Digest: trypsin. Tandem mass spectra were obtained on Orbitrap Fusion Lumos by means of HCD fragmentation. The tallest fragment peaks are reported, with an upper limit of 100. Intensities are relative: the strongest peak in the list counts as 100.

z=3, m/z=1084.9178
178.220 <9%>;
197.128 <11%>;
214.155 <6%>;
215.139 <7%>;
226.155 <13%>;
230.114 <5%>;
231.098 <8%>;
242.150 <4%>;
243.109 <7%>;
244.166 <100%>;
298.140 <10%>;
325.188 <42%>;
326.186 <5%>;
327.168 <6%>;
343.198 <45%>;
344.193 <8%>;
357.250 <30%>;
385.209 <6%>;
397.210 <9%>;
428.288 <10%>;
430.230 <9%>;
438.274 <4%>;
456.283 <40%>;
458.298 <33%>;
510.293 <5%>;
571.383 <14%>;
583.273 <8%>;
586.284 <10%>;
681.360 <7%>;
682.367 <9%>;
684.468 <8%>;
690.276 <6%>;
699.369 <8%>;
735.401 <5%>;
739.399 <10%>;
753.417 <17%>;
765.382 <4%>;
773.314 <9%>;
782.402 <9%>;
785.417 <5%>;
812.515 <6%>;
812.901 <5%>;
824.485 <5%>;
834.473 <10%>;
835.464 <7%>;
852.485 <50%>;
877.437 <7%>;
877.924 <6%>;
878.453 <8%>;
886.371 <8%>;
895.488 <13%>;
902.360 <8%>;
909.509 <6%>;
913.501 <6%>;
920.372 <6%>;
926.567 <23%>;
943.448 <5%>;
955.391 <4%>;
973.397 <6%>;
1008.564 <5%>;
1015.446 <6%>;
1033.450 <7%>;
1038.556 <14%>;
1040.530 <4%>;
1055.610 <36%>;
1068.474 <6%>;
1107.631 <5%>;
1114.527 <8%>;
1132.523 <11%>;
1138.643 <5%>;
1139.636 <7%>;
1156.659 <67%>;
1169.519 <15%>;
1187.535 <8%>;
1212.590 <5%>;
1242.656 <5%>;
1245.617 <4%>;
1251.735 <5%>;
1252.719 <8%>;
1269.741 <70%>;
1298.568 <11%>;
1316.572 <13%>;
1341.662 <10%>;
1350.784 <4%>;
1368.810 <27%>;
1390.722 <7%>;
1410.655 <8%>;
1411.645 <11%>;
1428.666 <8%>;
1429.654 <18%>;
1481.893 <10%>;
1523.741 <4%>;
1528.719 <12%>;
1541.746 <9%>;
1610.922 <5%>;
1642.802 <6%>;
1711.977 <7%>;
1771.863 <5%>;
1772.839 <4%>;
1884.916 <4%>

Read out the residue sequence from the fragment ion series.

The precursor m/z of 1084.9178 at charge 3+ translates to a neutral mass of 3251.732 Da.

Here is the y series, read from the C-terminus and starting from water plus a proton (19.018):
y2 244.166: +225.148 = tentatively K + P, order unknown
y3 357.250: +113.084 = L/I
y4 458.298: +101.048 = T
y5 571.383: +113.085 = L/I
y6 684.468: +113.085 = L/I
y7 812.515: +128.047 = Q
y8 926.567: +114.052 = N
y9 1055.610: +129.043 = E
y10 1156.659: +101.049 = T
y11 1269.741: +113.082 = L/I
y12 1368.810: +99.069 = V
y13 1481.893: +113.083 = L/I
y14 1610.922: +129.029 = E
y15 1711.977: +101.055 = T
Last y ion to MH+: 1540.76 = a stretch that the mass alone does not identify

b series, read from the N-terminus, beginning at a proton (1.007):
b2 215.139: +214.132 = tentatively L/I + T, order unknown
b3 343.198: +128.059 = Q
b4 456.283: +113.085 = L/I
b(n) 753.417: +297.134 = a stretch that the mass alone does not identify
b(n) 852.485: +99.068 = V
b(n) 909.509: +57.024 = G
b(n) 1038.556: +129.047 = E
b(n) 1212.590: +174.034 = a stretch that the mass alone does not identify
b(n) 1428.666: +216.076 = tentatively D + T, or E + S, order unknown
b(n) 1541.746: +113.080 = L/I
b(n) 1642.802: +101.056 = T
b(n) 1771.863: +129.061 = E

That gives (214.132 Da)QL(297.134 Da)VGE(174.034 Da)(216.076 Da)LTELVLTENQLLTL(225.148 Da); these steps do not settle the rest. L = Leu or Ile.

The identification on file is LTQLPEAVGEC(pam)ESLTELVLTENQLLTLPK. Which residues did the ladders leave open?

The gap of 214.132 is LT, calculated 214.132.
The gap of 297.134 is PEA, calculated 297.132.
The gap of 174.034 is C(pam), calculated 174.046.
The gap of 216.076 is ES, calculated 216.075.
The gap of 225.148 is PK, calculated 225.148.
Whole peptide: calculated 3251.721 Da, measured 3251.732.

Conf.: 90%
Ions assigned: {"244.166": "y2", "1269.741": "y11", "1156.659": "y10", "852.485": "b8", "343.198": "b3", "325.188": "b3-H2O", "456.283": "b4", "1055.610": "y9", "458.298": "y4", "357.250": "y3", "1368.810": "y12", "926.567": "y8", "753.417": "b7", "571.383": "y5", "1038.556": "b10", "226.155": "y2-H2O", "197.128": "b2-H2O", "1411.645": "b13-NH3", "428.288": "a4", "834.473": "b8-H2O", "298.140": "int. PEA", "1481.893": "y13", "397.210": "int. PEAV", "1541.746": "b14", "684.468": "y6", "231.098": "int. TE", "1410.655": "b13-H2O", "583.273": "int. PEAVGE", "1252.719": "y11-NH3", "1428.666": "b13", "835.464": "b8-NH3", "1711.977": "y15", "243.109": "int. NQ", "1390.722": "y25-NH3++", "1139.636": "y10-NH3", "215.139": "b2", "214.155": "int. QL-CO", "909.509": "b9", "1642.802": "b15", "812.515": "y7", "1138.643": "y10-H2O", "1251.735": "y11-H2O", "824.485": "a8", "1610.922": "y14", "1212.590": "b11", "1771.863": "b16", "230.114": "int. TQ", "735.401": "b7-H2O", "1884.916": "b17", "1523.741": "b14-H2O", "438.274": "b4-H2O", "242.150": "int. QL", "1350.784": "y12-H2O"}